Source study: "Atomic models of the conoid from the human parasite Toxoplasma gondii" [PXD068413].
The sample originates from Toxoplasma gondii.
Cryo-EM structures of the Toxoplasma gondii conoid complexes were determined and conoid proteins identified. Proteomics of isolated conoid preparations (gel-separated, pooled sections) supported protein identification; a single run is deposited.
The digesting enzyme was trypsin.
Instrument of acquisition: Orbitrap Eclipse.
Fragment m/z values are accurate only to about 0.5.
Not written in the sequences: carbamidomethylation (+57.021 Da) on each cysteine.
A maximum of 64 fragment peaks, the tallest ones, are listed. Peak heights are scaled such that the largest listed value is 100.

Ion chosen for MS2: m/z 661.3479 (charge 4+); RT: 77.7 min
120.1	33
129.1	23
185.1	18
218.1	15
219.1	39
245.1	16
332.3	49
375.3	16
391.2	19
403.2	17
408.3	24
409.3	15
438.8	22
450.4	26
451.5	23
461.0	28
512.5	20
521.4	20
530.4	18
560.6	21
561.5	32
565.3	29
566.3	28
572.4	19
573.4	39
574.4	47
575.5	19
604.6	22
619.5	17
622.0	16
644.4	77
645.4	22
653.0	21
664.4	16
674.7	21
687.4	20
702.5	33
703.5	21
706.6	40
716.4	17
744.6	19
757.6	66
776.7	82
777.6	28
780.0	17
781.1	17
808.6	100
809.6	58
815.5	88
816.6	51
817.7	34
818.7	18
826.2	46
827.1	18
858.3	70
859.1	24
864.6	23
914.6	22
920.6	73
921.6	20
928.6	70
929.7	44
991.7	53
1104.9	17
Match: KLPESFLIVGM[Oxidation]SNQAM[Oxidation]SLVDFRK
Confidence in the match: 0.99
PTMs: oxidation on M11 and oxidation on M16
Monoisotopic mass: 2641.3608 Da
Explained intensity: 34%
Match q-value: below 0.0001
Protein: Glucose-6-phosphate 1-dehydrogenase (TGME49_294200, A0A125YWK7)
Stretches of unproven order: K1-F6, S12-Q14, A15-M16, S17-L18, F21-K23
Labelled peaks:
120.1	33 (Imm-F)
129.1	23 (y1-H2O)
185.1	18 (unknown)
218.1	15 (unknown)
219.1	39 (unknown)
245.1	16 (unknown)
332.3	49 (unknown)
375.3	16 (unknown)
391.2	19 (unknown)
403.2	17 (unknown)
408.3	24 (b7^2)
409.3	15 (unknown)
438.8	22 (unknown)
450.4	26 (y3)
451.5	23 (unknown)
461.0	28 (unknown)
512.5	20 (unknown)
521.4	20 (unknown)
530.4	18 (unknown)
560.6	21 (unknown)
561.5	32 (unknown)
565.3	29 (y4)
566.3	28 (unknown)
572.4	19 (y15^3)
573.4	39 (unknown)
574.4	47 (unknown)
575.5	19 (unknown)
604.6	22 (unknown)
619.5	17 (unknown)
622.0	16 (unknown)
644.4	77 (unknown)
645.4	22 (unknown)
653.0	21 (unknown)
664.4	16 (y5)
674.7	21 (unknown)
687.4	20 (unknown)
702.5	33 (b6)
703.5	21 (unknown)
706.6	40 (y12^2)
716.4	17 (unknown)
744.6	19 (unknown)
757.6	66 (unknown)
776.7	82 (unknown)
777.6	28 (unknown)
780.0	17 (y13^2)
781.1	17 (b14^2)
808.6	100 (y14^2)
809.6	58 (unknown)
815.5	88 (b7)
816.6	51 (unknown)
817.7	34 (unknown)
818.7	18 (unknown)
826.2	46 (unknown)
827.1	18 (unknown)
858.3	70 (y15^2)
859.1	24 (unknown)
864.6	23 (y7)
914.6	22 (y16^2)
920.6	73 (unknown)
921.6	20 (unknown)
928.6	70 (b8)
929.7	44 (b8 M+1)
991.7	53 (unknown)
1104.9	17 (unknown)